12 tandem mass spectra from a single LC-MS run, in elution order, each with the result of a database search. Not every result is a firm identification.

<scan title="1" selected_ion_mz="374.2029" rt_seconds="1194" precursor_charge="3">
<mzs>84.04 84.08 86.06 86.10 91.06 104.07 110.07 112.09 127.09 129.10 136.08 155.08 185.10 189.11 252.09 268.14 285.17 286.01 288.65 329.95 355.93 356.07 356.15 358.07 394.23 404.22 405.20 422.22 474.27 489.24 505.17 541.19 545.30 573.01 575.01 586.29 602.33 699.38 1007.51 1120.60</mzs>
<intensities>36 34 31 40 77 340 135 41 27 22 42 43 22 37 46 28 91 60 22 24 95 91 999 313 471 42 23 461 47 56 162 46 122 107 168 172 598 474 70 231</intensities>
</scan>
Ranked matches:
1. RQHPGAGREL (prob. 0.95)
Mods: none | Calculated mass: 1119.5897 Da | Matched intensity: 49% | Bond coverage: 5 of 9 | Taxon: Homo sapiens
Matched peaks:
602.33,y6
699.38,y7
394.23,a3
422.22,b3
1120.60,parent
110.07,H immonium
545.30,y5
285.17,b2
474.27,y4
155.08,internal-PG
404.22,b3-H2O
112.09,R-NH3 immonium
86.10,L/I immonium
84.04,E-H2O immonium
268.14,b2-NH3
127.09,internal-PG-CO
405.20,b3-NH3
288.65,b5++

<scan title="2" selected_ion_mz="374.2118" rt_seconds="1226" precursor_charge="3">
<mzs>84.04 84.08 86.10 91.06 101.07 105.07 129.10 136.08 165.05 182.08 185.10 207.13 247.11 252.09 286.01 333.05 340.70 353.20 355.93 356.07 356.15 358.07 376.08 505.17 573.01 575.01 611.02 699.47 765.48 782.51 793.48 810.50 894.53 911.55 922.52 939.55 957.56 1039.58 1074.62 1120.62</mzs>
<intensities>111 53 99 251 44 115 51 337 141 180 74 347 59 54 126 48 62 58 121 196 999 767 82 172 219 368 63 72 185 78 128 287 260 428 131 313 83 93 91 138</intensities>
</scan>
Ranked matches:
1. RQRKLQEY (prob. 0.55)
2. another sequence or form (prob. 0.45)
Matched peaks:
911.55,a7
136.08,Y immonium
939.55,b7
810.50,b6
182.08,y1
1120.62,parent
922.52,b7-NH3
793.48,b6-NH3
86.10,L/I immonium
782.51,a6
84.08,K-NH3 immonium
101.07,Q immonium

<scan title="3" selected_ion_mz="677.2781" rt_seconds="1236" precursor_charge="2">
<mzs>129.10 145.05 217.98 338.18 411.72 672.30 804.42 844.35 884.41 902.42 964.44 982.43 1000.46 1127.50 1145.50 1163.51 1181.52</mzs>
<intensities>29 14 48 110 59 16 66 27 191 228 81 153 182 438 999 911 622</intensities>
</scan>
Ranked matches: no peptide assigned

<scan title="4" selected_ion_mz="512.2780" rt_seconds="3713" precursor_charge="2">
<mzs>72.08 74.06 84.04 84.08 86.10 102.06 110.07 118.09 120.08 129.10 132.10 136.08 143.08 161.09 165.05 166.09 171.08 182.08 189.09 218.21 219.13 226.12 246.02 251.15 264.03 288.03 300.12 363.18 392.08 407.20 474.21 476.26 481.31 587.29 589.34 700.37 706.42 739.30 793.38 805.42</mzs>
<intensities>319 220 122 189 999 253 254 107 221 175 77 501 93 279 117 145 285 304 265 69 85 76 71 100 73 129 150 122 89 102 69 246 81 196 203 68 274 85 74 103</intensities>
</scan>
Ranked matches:
1. TSEPQHLLV (prob. 0.90)
Mods: none | Calculated mass: 1022.5397 Da | Matched intensity: 60% | Bond coverage: 5 of 8 | Taxon: Homo sapiens
Matched peaks:
86.10,L/I immonium
72.08,V immonium
171.08,b2-H2O
161.09,a2
706.42,y6
189.09,b2
110.07,H immonium
102.06,E immonium
476.26,internal-PQHL
74.06,a1
589.34,internal-PQHLL
300.12,b3-H2O
84.04,E-H2O immonium
363.18,internal-PQH
118.09,y1
251.15,internal-HL
481.31,y4
226.12,internal-PQ
793.38,b7

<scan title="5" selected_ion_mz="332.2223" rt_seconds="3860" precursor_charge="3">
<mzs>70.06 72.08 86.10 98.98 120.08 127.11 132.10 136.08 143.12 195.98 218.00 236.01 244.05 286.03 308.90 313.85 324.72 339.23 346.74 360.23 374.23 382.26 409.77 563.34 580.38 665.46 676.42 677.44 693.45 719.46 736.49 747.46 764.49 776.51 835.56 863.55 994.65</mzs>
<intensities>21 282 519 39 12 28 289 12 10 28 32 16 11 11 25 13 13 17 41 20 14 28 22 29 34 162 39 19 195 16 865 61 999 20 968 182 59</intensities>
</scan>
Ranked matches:
1. RLRPGLAVL (prob. 0.85)
2. RPRGLALVL (prob. 0.05)
Another sequence also explains some of the peaks.
Mods: none | Calculated mass: 993.6447 Da | Matched intensity: 91% | Bond coverage: 3 of 8 | Taxon: Homo sapiens
Matched peaks, assuming the first:
764.49,b7
835.56,a8
736.49,a7
86.10,L/I immonium
132.10,y1
72.08,V immonium
693.45,b6
863.55,b8
665.46,a6
747.46,b7-NH3
994.65,parent
676.42,b6-NH3
563.34,b5-NH3
70.06,P immonium
374.23,b7-NH3++

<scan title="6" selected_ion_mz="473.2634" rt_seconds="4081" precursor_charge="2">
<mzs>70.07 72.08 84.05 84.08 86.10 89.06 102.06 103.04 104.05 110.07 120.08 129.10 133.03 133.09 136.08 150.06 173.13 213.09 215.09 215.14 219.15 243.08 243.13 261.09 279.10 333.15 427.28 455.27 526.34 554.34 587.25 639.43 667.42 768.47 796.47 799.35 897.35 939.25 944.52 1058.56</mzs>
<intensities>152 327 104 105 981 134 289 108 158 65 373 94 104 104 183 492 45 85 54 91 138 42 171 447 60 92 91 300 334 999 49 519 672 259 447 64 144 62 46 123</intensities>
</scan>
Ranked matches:
1. RAAGVVLEM (prob. 0.65)
2. ARAGVVLEM (prob. 0.20)
3. another sequence or form (prob. 0.15)
Another sequence also explains some of the peaks.
Matched peaks, assuming the first:
554.34,b6
86.10,L/I immonium
667.42,b7
639.43,a7
150.06,y1
796.47,b8
261.09,y2-H2O
526.34,a6
72.08,V immonium
455.27,b5
102.06,E immonium
768.47,a8
243.13,internal-LE
104.05,M immonium
84.05,E-H2O immonium
427.28,a5
215.14,internal-LE-CO
279.10,y2

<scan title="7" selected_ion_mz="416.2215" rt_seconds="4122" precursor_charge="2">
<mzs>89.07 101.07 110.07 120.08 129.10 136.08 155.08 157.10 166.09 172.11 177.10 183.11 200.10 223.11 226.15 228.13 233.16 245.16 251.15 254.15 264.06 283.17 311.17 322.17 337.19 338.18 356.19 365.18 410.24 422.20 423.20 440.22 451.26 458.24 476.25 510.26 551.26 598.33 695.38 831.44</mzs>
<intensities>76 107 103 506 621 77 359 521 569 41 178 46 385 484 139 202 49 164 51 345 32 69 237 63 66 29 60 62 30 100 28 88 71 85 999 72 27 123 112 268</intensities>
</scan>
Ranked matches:
1. GPLQAAAGF (prob. 0.60)
2. another sequence or form (prob. 0.40)
Matched peaks:
166.09,y1
120.08,F immonium
223.11,y2
200.10,internal-AAG
155.08,b2
831.44,parent
101.07,Q immonium
365.18,y4
410.24,internal-PLQA

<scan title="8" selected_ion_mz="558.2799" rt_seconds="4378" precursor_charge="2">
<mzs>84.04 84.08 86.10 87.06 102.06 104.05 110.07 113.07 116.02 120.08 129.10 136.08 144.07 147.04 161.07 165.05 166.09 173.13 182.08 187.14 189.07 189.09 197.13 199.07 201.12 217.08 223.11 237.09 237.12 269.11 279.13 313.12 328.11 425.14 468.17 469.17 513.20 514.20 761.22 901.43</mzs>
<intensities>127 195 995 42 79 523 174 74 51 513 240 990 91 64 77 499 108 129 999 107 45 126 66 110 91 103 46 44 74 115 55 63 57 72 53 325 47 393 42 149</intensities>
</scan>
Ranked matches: no peptide assigned

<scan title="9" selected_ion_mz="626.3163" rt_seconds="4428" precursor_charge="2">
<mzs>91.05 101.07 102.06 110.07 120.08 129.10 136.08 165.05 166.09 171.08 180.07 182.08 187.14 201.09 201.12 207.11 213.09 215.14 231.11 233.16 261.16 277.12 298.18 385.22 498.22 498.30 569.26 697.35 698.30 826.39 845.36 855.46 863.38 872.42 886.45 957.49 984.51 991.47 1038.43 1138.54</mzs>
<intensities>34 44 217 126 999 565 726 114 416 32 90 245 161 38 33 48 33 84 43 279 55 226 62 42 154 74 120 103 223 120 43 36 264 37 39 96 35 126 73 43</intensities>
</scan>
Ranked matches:
1. LFKPPTSDAEF (prob. 0.98)
Mods: none | Calculated mass: 1250.6183 Da | Matched intensity: 49% | Bond coverage: 6 of 10 | Taxon: Homo sapiens
Matched peaks:
120.08,F immonium
166.09,y1
233.16,a2
863.38,y8
277.12,y2-H2O
102.06,E immonium
498.22,internal-PPTSD
991.47,y9
569.26,internal-PPTSDA
957.49,b9
261.16,b2
1138.54,y10
845.36,y8-H2O
886.45,b8
201.09,internal-AE

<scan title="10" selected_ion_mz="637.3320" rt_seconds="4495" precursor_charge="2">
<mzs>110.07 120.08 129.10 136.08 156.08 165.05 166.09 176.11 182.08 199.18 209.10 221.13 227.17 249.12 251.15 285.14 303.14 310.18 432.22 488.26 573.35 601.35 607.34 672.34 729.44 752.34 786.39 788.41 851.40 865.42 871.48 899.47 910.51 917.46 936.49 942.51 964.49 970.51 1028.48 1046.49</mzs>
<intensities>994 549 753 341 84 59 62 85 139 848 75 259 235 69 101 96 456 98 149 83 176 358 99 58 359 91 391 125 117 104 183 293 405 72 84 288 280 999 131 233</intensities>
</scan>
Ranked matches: no reliable match

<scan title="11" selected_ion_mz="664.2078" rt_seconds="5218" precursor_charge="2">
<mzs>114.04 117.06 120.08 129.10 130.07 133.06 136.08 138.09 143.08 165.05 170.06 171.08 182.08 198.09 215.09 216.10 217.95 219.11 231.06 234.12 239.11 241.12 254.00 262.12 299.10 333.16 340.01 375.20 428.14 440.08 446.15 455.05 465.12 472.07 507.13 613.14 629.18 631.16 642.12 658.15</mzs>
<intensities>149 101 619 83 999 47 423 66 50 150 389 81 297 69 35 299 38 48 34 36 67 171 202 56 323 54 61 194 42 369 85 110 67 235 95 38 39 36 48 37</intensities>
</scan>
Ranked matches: not identified

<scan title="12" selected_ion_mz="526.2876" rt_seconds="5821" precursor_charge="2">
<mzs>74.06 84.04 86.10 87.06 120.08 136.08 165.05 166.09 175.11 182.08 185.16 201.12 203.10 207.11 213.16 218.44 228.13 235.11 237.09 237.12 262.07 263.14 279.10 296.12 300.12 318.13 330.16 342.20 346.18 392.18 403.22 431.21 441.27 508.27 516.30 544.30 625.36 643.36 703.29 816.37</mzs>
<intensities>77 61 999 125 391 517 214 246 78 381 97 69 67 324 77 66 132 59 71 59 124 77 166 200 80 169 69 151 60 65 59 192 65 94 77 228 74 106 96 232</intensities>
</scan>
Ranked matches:
1. FPWLVLGGY (prob. 0.75)
2. another sequence or form (prob. 0.25)
Matched peaks:
86.10,L/I immonium
136.08,Y immonium
120.08,F immonium
182.08,y1
544.30,b4
296.12,y3
431.21,b3
228.13,internal-LGG
643.36,b5
185.16,internal-LV-CO
508.27,y5
213.16,internal-LV
625.36,b5-H2O
403.22,a3

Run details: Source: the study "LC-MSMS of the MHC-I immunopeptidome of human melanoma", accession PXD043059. The sample derives from Homo sapiens. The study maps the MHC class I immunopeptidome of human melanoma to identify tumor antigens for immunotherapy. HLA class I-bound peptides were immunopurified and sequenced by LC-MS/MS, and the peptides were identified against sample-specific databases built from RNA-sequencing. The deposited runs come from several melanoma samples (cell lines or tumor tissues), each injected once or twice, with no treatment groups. Sample details: extract: MHC class I immunoprecipitated peptides. The analysis was done without digesting the sample with a protease. The mass spectrometer was orbitrap.